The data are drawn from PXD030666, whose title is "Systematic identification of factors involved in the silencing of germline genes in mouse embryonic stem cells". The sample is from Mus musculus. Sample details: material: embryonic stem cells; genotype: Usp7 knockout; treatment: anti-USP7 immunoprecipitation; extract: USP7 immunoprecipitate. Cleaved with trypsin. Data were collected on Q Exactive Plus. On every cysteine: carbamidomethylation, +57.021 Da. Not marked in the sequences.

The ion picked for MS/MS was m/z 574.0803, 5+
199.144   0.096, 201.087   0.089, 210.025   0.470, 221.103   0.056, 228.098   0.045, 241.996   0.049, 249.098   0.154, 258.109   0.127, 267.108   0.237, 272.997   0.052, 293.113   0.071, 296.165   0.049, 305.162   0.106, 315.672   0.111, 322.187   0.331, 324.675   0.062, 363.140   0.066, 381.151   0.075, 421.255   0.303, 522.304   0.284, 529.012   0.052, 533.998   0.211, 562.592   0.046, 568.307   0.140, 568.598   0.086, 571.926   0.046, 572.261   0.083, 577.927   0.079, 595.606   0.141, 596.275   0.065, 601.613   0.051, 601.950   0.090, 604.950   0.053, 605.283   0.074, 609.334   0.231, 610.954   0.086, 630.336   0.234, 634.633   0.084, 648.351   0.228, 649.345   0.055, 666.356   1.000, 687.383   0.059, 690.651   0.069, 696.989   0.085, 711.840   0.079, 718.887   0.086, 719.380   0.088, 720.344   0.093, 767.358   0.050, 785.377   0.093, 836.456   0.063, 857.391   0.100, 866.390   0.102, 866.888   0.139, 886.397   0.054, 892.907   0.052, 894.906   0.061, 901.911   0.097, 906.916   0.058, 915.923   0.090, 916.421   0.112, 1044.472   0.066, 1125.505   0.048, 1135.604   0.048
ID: EHNFTRPNEKGEYEVAEGIGSTVFR
Estimated confidence: 0.99
Calculated mass: 2865.3682 Da | Precursor mass error: -1.1 ppm | Matched intensity: 61% | Bonds covered: 14 of 24 | From protein: BTB/POZ domain-containing protein 10 (Btbd10, Q80X66)
Peaks accounted for:
199.144   0.096 unassigned, 201.087   0.089 int(AE), 210.025   0.470 unassigned, 221.103   0.056 unassigned, 228.098   0.045 unassigned, 241.996   0.049 unassigned, 249.098   0.154 b2-H2O, 258.109   0.127 int(AEG), 267.108   0.237 b2, 272.997   0.052 unassigned, 293.113   0.071 int(EY), 296.165   0.049 y5-H2O++, 305.162   0.106 y2-NH3, 315.672   0.111 unassigned, 322.187   0.331 y2, 324.675   0.062 y6-H2O++, 363.140   0.066 b3-H2O, 381.151   0.075 b3, 421.255   0.303 y3, 522.304   0.284 y4, 529.012   0.052 unassigned, 533.998   0.211 unassigned, 562.592   0.046 unassigned, 568.307   0.140 y11++, 568.598   0.086 unassigned, 571.926   0.046 unassigned, 572.261   0.083 unassigned, 577.927   0.079 b14+++, 595.606   0.141 unassigned, 596.275   0.065 unassigned, 601.613   0.051 unassigned, 601.950   0.090 unassigned, 604.950   0.053 unassigned, 605.283   0.074 unassigned, 609.334   0.231 y5, 610.954   0.086 b15+++, 630.336   0.234 unassigned, 634.633   0.084 b16+++, 648.351   0.228 y6-H2O, 649.345   0.055 unassigned, 666.356   1.000 y6, 687.383   0.059 unassigned, 690.651   0.069 unassigned, 696.989   0.085 unassigned, 711.840   0.079 unassigned, 718.887   0.086 unassigned, 719.380   0.088 unassigned, 720.344   0.093 unassigned, 767.358   0.050 b6-H2O, 785.377   0.093 b6, 836.456   0.063 y8, 857.391   0.100 b14-H2O++, 866.390   0.102 b14++, 866.888   0.139 b14++ 13C, 886.397   0.054 unassigned, 892.907   0.052 unassigned, 894.906   0.061 unassigned, 901.911   0.097 unassigned, 906.916   0.058 b15-H2O++, 915.923   0.090 b15++, 916.421   0.112 b15++ 13C, 1044.472   0.066 b18++, 1125.505   0.048 b9, 1135.604   0.048 y11